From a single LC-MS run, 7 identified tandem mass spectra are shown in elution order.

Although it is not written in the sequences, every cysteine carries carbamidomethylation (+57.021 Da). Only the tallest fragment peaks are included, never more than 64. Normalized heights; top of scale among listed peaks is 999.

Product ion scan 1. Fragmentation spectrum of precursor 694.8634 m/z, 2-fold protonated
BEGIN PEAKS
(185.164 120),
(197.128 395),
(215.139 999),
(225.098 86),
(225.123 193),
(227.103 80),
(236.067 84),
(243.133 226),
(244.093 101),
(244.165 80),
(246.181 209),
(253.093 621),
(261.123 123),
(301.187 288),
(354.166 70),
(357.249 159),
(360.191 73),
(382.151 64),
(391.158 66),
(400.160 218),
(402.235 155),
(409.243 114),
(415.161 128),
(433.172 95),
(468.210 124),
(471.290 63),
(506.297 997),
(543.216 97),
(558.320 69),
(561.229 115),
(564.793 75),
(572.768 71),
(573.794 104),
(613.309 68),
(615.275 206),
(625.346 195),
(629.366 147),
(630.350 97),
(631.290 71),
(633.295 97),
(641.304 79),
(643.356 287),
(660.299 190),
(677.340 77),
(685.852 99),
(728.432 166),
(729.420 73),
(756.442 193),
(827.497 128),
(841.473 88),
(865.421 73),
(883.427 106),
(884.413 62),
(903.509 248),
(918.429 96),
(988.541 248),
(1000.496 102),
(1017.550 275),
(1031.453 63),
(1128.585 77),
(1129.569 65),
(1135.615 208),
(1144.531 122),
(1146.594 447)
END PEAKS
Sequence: EIENFLHPYVK
Probability correct: 99%
Peaks accounted for:
BEGIN PEAKS
(185.164 120) (none),
(197.128 395) (none),
(215.139 999) (a2),
(225.098 86) (none),
(225.123 193) (b2-H2O),
(227.103 80) (none),
(236.067 84) (none),
(243.133 226) (b2),
(244.093 101) (EN internal),
(244.165 80) (none),
(246.181 209) (y2),
(253.093 621) (none),
(261.123 123) (PY internal),
(301.187 288) (none),
(354.166 70) (b3-H2O),
(357.249 159) (none),
(360.191 73) (PYV internal),
(382.151 64) (none),
(391.158 66) (ENF internal),
(400.160 218) (none),
(402.235 155) (none),
(409.243 114) (y3),
(415.161 128) (none),
(433.172 95) (none),
(468.210 124) (b4-H2O),
(471.290 63) (none),
(506.297 997) (y4),
(543.216 97) (none),
(558.320 69) (none),
(561.229 115) (none),
(564.793 75) (y9-H2O++),
(572.768 71) (none),
(573.794 104) (y9++),
(613.309 68) (none),
(615.275 206) (b5-H2O),
(625.346 195) (none),
(629.366 147) (none),
(630.350 97) (y10++),
(631.290 71) (none),
(633.295 97) (b5),
(641.304 79) (none),
(643.356 287) (y5),
(660.299 190) (none),
(677.340 77) (none),
(685.852 99) (p-H2O++),
(728.432 166) (none),
(729.420 73) (none),
(756.442 193) (y6),
(827.497 128) (none),
(841.473 88) (none),
(865.421 73) (b7-H2O),
(883.427 106) (b7),
(884.413 62) (none),
(903.509 248) (y7),
(918.429 96) (none),
(988.541 248) (none),
(1000.496 102) (none),
(1017.550 275) (y8),
(1031.453 63) (none),
(1128.585 77) (y9-H2O),
(1129.569 65) (y9-NH3),
(1135.615 208) (none),
(1144.531 122) (none),
(1146.594 447) (y9)
END PEAKS

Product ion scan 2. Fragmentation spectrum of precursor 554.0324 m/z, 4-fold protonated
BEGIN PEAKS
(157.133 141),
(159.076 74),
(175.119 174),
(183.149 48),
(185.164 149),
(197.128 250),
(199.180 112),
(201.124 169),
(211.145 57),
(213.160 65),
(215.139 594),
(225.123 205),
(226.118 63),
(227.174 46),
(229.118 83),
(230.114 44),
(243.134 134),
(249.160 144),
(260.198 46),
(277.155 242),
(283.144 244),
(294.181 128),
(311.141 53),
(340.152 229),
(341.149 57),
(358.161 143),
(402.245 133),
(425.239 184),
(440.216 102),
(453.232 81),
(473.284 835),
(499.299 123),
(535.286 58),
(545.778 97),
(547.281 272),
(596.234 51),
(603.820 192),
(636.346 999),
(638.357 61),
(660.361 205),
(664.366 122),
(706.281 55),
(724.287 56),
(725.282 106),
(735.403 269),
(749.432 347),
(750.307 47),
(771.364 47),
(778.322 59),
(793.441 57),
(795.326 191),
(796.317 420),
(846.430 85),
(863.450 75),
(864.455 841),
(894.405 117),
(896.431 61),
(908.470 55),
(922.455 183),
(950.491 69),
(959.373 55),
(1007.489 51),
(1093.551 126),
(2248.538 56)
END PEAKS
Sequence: ENHEVDAVIIGQDKEIEFK
Probability correct: 90%
Peaks accounted for:
BEGIN PEAKS
(157.133 141) (none),
(159.076 74) (none),
(175.119 174) (none),
(183.149 48) (none),
(185.164 149) (none),
(197.128 250) (none),
(199.180 112) (none),
(201.124 169) (none),
(211.145 57) (none),
(213.160 65) (none),
(215.139 594) (none),
(225.123 205) (none),
(226.118 63) (none),
(227.174 46) (none),
(229.118 83) (none),
(230.114 44) (none),
(243.134 134) (none),
(249.160 144) (none),
(260.198 46) (none),
(277.155 242) (y2-NH3),
(283.144 244) (none),
(294.181 128) (y2),
(311.141 53) (none),
(340.152 229) (none),
(341.149 57) (none),
(358.161 143) (none),
(402.245 133) (none),
(425.239 184) (none),
(440.216 102) (none),
(453.232 81) (none),
(473.284 835) (none),
(499.299 123) (none),
(535.286 58) (none),
(545.778 97) (none),
(547.281 272) (y9++),
(596.234 51) (none),
(603.820 192) (y10++),
(636.346 999) (none),
(638.357 61) (none),
(660.361 205) (y11++),
(664.366 122) (none),
(706.281 55) (b6-H2O),
(724.287 56) (b6),
(725.282 106) (none),
(735.403 269) (none),
(749.432 347) (none),
(750.307 47) (none),
(771.364 47) (none),
(778.322 59) (none),
(793.441 57) (y6),
(795.326 191) (b7),
(796.317 420) (none),
(846.430 85) (none),
(863.450 75) (none),
(864.455 841) (none),
(894.405 117) (b8),
(896.431 61) (none),
(908.470 55) (y7),
(922.455 183) (none),
(950.491 69) (none),
(959.373 55) (none),
(1007.489 51) (b9),
(1093.551 126) (y9),
(2248.538 56) (none)
END PEAKS

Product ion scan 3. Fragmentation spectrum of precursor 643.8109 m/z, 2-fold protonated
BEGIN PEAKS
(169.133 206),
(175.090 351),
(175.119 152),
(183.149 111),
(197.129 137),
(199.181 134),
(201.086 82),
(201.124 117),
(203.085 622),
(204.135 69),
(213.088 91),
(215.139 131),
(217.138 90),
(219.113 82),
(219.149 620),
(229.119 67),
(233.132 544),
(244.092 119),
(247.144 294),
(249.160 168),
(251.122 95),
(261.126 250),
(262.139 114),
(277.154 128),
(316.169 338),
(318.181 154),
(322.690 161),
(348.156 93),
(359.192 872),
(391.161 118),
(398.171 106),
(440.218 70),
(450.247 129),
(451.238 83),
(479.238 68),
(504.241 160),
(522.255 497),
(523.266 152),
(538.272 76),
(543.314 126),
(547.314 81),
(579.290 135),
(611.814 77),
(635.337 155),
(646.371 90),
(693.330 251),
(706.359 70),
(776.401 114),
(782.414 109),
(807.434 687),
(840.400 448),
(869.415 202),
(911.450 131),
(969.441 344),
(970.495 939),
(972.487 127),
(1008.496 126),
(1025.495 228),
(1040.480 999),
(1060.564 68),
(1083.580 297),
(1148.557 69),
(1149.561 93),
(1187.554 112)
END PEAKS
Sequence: VFAEFNEGFAR
Probability correct: 99%
Peaks accounted for:
BEGIN PEAKS
(169.133 206) (none),
(175.090 351) (none),
(175.119 152) (y1),
(183.149 111) (none),
(197.129 137) (none),
(199.181 134) (none),
(201.086 82) (none),
(201.124 117) (none),
(203.085 622) (none),
(204.135 69) (none),
(213.088 91) (none),
(215.139 131) (none),
(217.138 90) (none),
(219.113 82) (none),
(219.149 620) (a2),
(229.119 67) (none),
(233.132 544) (none),
(244.092 119) (none),
(247.144 294) (b2),
(249.160 168) (none),
(251.122 95) (none),
(261.126 250) (none),
(262.139 114) (none),
(277.154 128) (none),
(316.169 338) (none),
(318.181 154) (b3),
(322.690 161) (none),
(348.156 93) (FAE internal),
(359.192 872) (none),
(391.161 118) (EFN internal),
(398.171 106) (none),
(440.218 70) (none),
(450.247 129) (y4),
(451.238 83) (none),
(479.238 68) (none),
(504.241 160) (none),
(522.255 497) (none),
(523.266 152) (none),
(538.272 76) (none),
(543.314 126) (none),
(547.314 81) (none),
(579.290 135) (y5),
(611.814 77) (none),
(635.337 155) (none),
(646.371 90) (none),
(693.330 251) (y6),
(706.359 70) (none),
(776.401 114) (none),
(782.414 109) (none),
(807.434 687) (none),
(840.400 448) (y7),
(869.415 202) (none),
(911.450 131) (none),
(969.441 344) (y8),
(970.495 939) (none),
(972.487 127) (none),
(1008.496 126) (none),
(1025.495 228) (none),
(1040.480 999) (y9),
(1060.564 68) (none),
(1083.580 297) (none),
(1148.557 69) (none),
(1149.561 93) (none),
(1187.554 112) (y10)
END PEAKS
Likely interfering peptide: AMIYYPLTTGR/2 at m/z 643.33, with b2 203.085, b3 316.169, y7 807.434, y8 970.495, y9 1083.580

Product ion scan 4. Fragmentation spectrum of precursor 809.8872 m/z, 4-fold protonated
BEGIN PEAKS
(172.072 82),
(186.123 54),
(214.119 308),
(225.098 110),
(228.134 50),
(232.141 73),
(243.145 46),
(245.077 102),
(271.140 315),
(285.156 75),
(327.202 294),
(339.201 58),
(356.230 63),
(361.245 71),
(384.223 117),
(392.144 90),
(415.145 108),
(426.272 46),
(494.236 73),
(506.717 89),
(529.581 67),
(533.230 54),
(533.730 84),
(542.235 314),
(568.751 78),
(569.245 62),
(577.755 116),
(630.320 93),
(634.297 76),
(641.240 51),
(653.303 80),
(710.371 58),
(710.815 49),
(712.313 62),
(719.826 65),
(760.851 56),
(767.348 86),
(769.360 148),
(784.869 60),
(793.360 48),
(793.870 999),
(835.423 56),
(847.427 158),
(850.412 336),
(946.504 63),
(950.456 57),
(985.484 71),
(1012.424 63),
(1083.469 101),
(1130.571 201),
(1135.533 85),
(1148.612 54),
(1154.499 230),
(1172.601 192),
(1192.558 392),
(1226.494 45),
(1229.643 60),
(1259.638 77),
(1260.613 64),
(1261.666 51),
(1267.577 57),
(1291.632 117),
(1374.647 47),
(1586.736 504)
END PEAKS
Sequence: SHTGAAQGGMNAALGNVIPDDSPEVHAYDTIK
Probability correct: 99%
Peaks accounted for:
BEGIN PEAKS
(172.072 82) (GN internal),
(186.123 54) (NV-CO internal),
(214.119 308) (NV internal),
(225.098 110) (b2),
(228.134 50) (none),
(232.141 73) (none),
(243.145 46) (none),
(245.077 102) (none),
(271.140 315) (AAQ internal),
(285.156 75) (LGN internal),
(327.202 294) (NVI internal),
(339.201 58) (none),
(356.230 63) (none),
(361.245 71) (y3),
(384.223 117) (LGNV internal),
(392.144 90) (none),
(415.145 108) (PDDS internal),
(426.272 46) (none),
(494.236 73) (none),
(506.717 89) (b11++),
(529.581 67) (y14+++),
(533.230 54) (b12-H2O++),
(533.730 84) (b12-NH3++),
(542.235 314) (b12++),
(568.751 78) (b13-H2O++),
(569.245 62) (b13-NH3++),
(577.755 116) (b13++),
(630.320 93) (y11++),
(634.297 76) (b14++),
(641.240 51) (PDDSPE internal),
(653.303 80) (b7),
(710.371 58) (y6),
(710.815 49) (b16-H2O++),
(712.313 62) (none),
(719.826 65) (b16++),
(760.851 56) (b17-NH3++),
(767.348 86) (b9),
(769.360 148) (b17++),
(784.869 60) (y14-H2O++),
(793.360 48) (none),
(793.870 999) (y14++),
(835.423 56) (none),
(847.427 158) (y7),
(850.412 336) (y15++),
(946.504 63) (y8),
(950.456 57) (none),
(985.484 71) (y18++),
(1012.424 63) (b11),
(1083.469 101) (b12),
(1130.571 201) (none),
(1135.533 85) (none),
(1148.612 54) (none),
(1154.499 230) (b13),
(1172.601 192) (y10),
(1192.558 392) (none),
(1226.494 45) (none),
(1229.643 60) (none),
(1259.638 77) (y11),
(1260.613 64) (none),
(1261.666 51) (none),
(1267.577 57) (b14),
(1291.632 117) (none),
(1374.647 47) (y12),
(1586.736 504) (y14)
END PEAKS

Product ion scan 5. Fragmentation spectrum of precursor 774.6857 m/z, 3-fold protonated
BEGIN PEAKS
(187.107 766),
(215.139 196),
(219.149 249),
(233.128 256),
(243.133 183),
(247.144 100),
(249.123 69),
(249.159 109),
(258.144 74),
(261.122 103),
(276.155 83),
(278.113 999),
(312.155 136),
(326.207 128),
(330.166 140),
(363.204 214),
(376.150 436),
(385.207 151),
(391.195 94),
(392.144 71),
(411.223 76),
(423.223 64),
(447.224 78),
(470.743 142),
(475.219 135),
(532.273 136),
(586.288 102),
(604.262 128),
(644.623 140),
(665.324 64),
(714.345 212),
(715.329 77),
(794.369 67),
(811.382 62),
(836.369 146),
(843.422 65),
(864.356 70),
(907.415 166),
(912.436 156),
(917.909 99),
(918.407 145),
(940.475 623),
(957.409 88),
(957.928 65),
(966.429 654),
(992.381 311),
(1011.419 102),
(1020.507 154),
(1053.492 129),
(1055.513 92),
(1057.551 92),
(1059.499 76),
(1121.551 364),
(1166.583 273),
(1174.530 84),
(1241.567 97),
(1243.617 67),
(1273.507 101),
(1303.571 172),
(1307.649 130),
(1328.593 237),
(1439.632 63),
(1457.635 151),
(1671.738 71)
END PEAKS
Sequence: GGYIPYDVESGEDPKEYFEK
Probability correct: 99%
Peaks accounted for:
BEGIN PEAKS
(187.107 766) (none),
(215.139 196) (none),
(219.149 249) (none),
(233.128 256) (none),
(243.133 183) (none),
(247.144 100) (none),
(249.123 69) (none),
(249.159 109) (none),
(258.144 74) (y2-H2O),
(261.122 103) (none),
(276.155 83) (y2),
(278.113 999) (b3),
(312.155 136) (none),
(326.207 128) (none),
(330.166 140) (none),
(363.204 214) (a4),
(376.150 436) (PYD internal),
(385.207 151) (none),
(391.195 94) (b4),
(392.144 71) (none),
(411.223 76) (none),
(423.223 64) (y3),
(447.224 78) (none),
(470.743 142) (y7++),
(475.219 135) (PYDV internal),
(532.273 136) (none),
(586.288 102) (y4),
(604.262 128) (PYDVE internal),
(644.623 140) (none),
(665.324 64) (PKEYF internal),
(714.345 212) (none),
(715.329 77) (y5),
(794.369 67) (PKEYFE internal),
(811.382 62) (none),
(836.369 146) (y14++),
(843.422 65) (y6),
(864.356 70) (none),
(907.415 166) (none),
(912.436 156) (none),
(917.909 99) (y15++),
(918.407 145) (y15++ iso1),
(940.475 623) (y7),
(957.409 88) (none),
(957.928 65) (y16-NH3++),
(966.429 654) (y16++),
(992.381 311) (none),
(1011.419 102) (none),
(1020.507 154) (none),
(1053.492 129) (none),
(1055.513 92) (y8),
(1057.551 92) (none),
(1059.499 76) (none),
(1121.551 364) (none),
(1166.583 273) (none),
(1174.530 84) (none),
(1241.567 97) (y10),
(1243.617 67) (none),
(1273.507 101) (none),
(1303.571 172) (none),
(1307.649 130) (none),
(1328.593 237) (y11),
(1439.632 63) (y12-H2O),
(1457.635 151) (y12),
(1671.738 71) (y14)
END PEAKS
Likely interfering peptide: LESVTLDM(+15.99)LGQAEK/2 at m/z 775.39, with b2 243.133, b3 330.166, y5 532.273, y8 907.415, y9 1020.507, y10 1121.551, y12 1307.649

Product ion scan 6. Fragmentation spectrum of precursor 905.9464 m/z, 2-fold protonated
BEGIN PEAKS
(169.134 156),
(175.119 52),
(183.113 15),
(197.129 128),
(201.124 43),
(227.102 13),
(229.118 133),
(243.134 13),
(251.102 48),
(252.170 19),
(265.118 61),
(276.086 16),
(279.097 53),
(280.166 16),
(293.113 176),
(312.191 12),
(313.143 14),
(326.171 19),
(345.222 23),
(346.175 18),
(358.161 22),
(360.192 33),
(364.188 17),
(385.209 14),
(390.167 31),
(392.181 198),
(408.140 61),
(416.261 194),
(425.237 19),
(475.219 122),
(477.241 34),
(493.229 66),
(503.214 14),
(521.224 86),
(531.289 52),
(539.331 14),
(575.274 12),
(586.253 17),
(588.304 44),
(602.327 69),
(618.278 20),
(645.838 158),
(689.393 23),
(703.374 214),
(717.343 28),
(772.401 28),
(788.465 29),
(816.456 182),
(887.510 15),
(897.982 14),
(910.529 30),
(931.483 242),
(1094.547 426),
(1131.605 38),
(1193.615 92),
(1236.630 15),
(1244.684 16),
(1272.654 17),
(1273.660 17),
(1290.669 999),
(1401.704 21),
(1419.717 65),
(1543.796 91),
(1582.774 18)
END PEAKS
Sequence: LDYEPVYDITADAGIR
Probability correct: 99%
Peaks accounted for:
BEGIN PEAKS
(169.134 156) (PV-CO internal),
(175.119 52) (y1),
(183.113 15) (none),
(197.129 128) (PV internal),
(201.124 43) (a2),
(227.102 13) (EP internal),
(229.118 133) (b2),
(243.134 13) (none),
(251.102 48) (DY-CO internal),
(252.170 19) (none),
(265.118 61) (YE-CO internal),
(276.086 16) (none),
(279.097 53) (DY internal),
(280.166 16) (none),
(293.113 176) (YE internal),
(312.191 12) (none),
(313.143 14) (none),
(326.171 19) (EPV internal),
(345.222 23) (y3),
(346.175 18) (none),
(358.161 22) (none),
(360.192 33) (PVY internal),
(364.188 17) (a3),
(385.209 14) (none),
(390.167 31) (YEP internal),
(392.181 198) (b3),
(408.140 61) (DYE internal),
(416.261 194) (y4),
(425.237 19) (none),
(475.219 122) (PVYD internal),
(477.241 34) (none),
(493.229 66) (a4),
(503.214 14) (b4-H2O),
(521.224 86) (b4),
(531.289 52) (y5),
(539.331 14) (none),
(575.274 12) (none),
(586.253 17) (none),
(588.304 44) (y11-H2O++),
(602.327 69) (y6),
(618.278 20) (b5),
(645.838 158) (y12++),
(689.393 23) (none),
(703.374 214) (y7),
(717.343 28) (b6),
(772.401 28) (none),
(788.465 29) (none),
(816.456 182) (y8),
(887.510 15) (none),
(897.982 14) (none),
(910.529 30) (none),
(931.483 242) (y9),
(1094.547 426) (y10),
(1131.605 38) (none),
(1193.615 92) (y11),
(1236.630 15) (none),
(1244.684 16) (none),
(1272.654 17) (y12-H2O),
(1273.660 17) (y12-H2O iso1),
(1290.669 999) (y12),
(1401.704 21) (y13-H2O),
(1419.717 65) (y13),
(1543.796 91) (none),
(1582.774 18) (y14)
END PEAKS

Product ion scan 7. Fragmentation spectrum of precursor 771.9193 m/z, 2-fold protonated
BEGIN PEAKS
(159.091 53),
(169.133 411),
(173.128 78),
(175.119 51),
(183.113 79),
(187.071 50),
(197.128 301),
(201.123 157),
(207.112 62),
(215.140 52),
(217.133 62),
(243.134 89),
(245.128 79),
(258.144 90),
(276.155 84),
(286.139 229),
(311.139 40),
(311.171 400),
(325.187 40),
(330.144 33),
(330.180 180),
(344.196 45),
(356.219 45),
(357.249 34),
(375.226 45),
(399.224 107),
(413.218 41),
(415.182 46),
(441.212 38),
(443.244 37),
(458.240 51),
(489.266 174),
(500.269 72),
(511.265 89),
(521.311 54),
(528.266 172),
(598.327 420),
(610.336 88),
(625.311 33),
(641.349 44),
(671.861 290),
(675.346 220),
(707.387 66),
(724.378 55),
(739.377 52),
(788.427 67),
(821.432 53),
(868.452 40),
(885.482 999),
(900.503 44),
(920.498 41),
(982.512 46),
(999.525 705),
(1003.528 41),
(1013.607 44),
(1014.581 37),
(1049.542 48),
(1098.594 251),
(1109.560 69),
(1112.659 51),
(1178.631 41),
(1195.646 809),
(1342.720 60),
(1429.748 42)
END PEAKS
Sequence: LSFPVNPLWNVEK
Probability correct: 99%
Peaks accounted for:
BEGIN PEAKS
(159.091 53) (imm. W),
(169.133 411) (PV-CO internal),
(173.128 78) (a2),
(175.119 51) (none),
(183.113 79) (b2-H2O),
(187.071 50) (none),
(197.128 301) (PV internal),
(201.123 157) (b2),
(207.112 62) (none),
(215.140 52) (none),
(217.133 62) (FP-CO internal),
(243.134 89) (none),
(245.128 79) (FP internal),
(258.144 90) (y2-H2O),
(276.155 84) (y2),
(286.139 229) (none),
(311.139 40) (none),
(311.171 400) (PVN internal),
(325.187 40) (NPL internal),
(330.144 33) (none),
(330.180 180) (b3-H2O),
(344.196 45) (FPV internal),
(356.219 45) (none),
(357.249 34) (none),
(375.226 45) (y3),
(399.224 107) (none),
(413.218 41) (none),
(415.182 46) (none),
(441.212 38) (none),
(443.244 37) (y7++),
(458.240 51) (FPVN internal),
(489.266 174) (y4),
(500.269 72) (y8++),
(511.265 89) (NPLW internal),
(521.311 54) (PVNPL internal),
(528.266 172) (none),
(598.327 420) (y10++),
(610.336 88) (PLWNV internal),
(625.311 33) (none),
(641.349 44) (none),
(671.861 290) (y11++),
(675.346 220) (y5),
(707.387 66) (PVNPLW internal),
(724.378 55) (none),
(739.377 52) (PLWNVE internal),
(788.427 67) (y6),
(821.432 53) (none),
(868.452 40) (y7-NH3),
(885.482 999) (y7),
(900.503 44) (none),
(920.498 41) (none),
(982.512 46) (none),
(999.525 705) (y8),
(1003.528 41) (none),
(1013.607 44) (none),
(1014.581 37) (none),
(1049.542 48) (none),
(1098.594 251) (y9),
(1109.560 69) (none),
(1112.659 51) (none),
(1178.631 41) (none),
(1195.646 809) (y10),
(1342.720 60) (y11),
(1429.748 42) (y12)
END PEAKS

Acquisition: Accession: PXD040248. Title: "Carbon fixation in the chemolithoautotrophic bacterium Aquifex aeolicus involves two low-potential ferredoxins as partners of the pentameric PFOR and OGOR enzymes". The material is from Aquifex aeolicus. Conditions of this sample: strain: VF5; material: cells; medium: SME mineral medium with thiosulfate under H2/CO2; time: late exponential phase; extract: total protein extract (5% SDS), S-Trap digestion. The proteins were cleaved with trypsin. Fragmentation was carried out by HCD, with Q Exactive as the instrument.